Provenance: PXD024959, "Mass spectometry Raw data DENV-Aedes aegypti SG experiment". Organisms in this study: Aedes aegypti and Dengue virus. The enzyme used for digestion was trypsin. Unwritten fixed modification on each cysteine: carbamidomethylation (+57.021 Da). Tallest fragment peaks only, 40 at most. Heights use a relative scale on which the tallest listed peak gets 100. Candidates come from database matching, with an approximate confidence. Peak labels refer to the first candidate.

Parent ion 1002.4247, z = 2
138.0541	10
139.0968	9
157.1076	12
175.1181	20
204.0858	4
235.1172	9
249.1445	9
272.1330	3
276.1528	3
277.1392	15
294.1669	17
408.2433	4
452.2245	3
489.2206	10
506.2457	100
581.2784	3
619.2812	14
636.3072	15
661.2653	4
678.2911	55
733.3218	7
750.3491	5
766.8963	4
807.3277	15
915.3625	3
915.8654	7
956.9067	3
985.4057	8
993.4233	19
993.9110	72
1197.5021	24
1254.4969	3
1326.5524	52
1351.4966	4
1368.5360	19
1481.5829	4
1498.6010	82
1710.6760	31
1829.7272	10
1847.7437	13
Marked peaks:
- 506.2457: b4
- 1498.6010: y13
- 993.9110: parent-NH3++
- 678.2911: b6
- 1326.5524: y11
- 1710.6760: y15
- 1197.5021: y10
- 175.1181: y1
- 993.4233: parent-H2O++
- 1368.5360: b12
- 294.1669: b2
- 807.3277: b7
- 636.3072: y5
- 277.1392: b2-NH3
- 619.2812: y5-NH3
- 1847.7437: y16
- 157.1076: y1-H2O
- 489.2206: b4-NH3
- 1829.7272: b16
- 235.1172: internal HP
- 733.3218: y6-NH3
- 915.8654: y16-NH3++
- 750.3491: y6
- 1481.5829: y13-NH3
- 1351.4966: b12-NH3
- 661.2653: b6-NH3
- 1254.4969: b11
- 272.1330: y2-NH3
- 276.1528: b2-H2O
- 452.2245: y3
- 915.3625: b16++
Proposed sequence: RHPDGDEGCMVNPSYNR - near certain
Molecular formula: C80H122N28O29S2; Calculated mass: 2002.8374 Da; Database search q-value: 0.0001; From protein: Transmembrane 9 superfamily member (AaeL_AAEL017204, A0A1S4G5M8); Protein positions: 178-194; Taxon: Aedes aegypti; Order not fixed by the main ion series: P3-D4, G5-D6, G8-V11, P13-S14, Y15-N16